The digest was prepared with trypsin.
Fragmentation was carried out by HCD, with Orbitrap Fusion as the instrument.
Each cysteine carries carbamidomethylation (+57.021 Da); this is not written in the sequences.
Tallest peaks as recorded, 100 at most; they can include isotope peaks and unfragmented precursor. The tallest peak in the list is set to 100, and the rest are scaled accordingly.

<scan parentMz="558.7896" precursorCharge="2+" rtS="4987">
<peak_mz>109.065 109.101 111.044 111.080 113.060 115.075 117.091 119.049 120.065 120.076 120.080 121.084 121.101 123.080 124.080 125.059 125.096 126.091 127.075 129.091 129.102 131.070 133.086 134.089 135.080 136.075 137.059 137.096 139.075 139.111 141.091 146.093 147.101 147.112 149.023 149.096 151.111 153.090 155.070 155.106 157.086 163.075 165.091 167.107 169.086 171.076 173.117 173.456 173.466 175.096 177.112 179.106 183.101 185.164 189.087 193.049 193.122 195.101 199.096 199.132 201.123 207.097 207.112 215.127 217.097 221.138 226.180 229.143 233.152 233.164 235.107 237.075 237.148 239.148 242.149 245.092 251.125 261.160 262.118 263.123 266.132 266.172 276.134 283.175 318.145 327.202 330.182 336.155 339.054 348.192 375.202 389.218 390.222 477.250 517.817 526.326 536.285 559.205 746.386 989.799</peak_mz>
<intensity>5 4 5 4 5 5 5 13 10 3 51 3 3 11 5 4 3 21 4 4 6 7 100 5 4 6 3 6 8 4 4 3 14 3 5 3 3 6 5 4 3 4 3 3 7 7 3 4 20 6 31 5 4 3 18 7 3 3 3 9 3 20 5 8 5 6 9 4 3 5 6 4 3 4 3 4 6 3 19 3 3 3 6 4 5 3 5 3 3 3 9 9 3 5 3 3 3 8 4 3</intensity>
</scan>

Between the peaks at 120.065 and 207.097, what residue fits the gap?
The match is serine (S): gap 87.032, residue mass 87.032.

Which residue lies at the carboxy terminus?
The residue is threonine (T).

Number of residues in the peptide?
A total of 9 residues.

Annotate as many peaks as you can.
120.065 y(1), 120.080 Imm-F, 121.084 Imm-F isotope, 189.087 y(2)-H2O, 207.097 y(2), 245.092 b(2)-NH3, 262.118 b(2), 263.123 b(2) isotope, 336.155 y(3)-H2O, 375.202 b(3), 746.386 b(6)-NH3

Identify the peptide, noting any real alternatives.
FNLFQLFST (high, 95%)

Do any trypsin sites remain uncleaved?
No missed sites.

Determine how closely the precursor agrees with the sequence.
Computed m/z 558.7898, giving -0.4 ppm error.

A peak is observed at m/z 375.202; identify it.
The signal at m/z 375.202 is annotated b(3): the first 3 residues (FNL), charge 1+.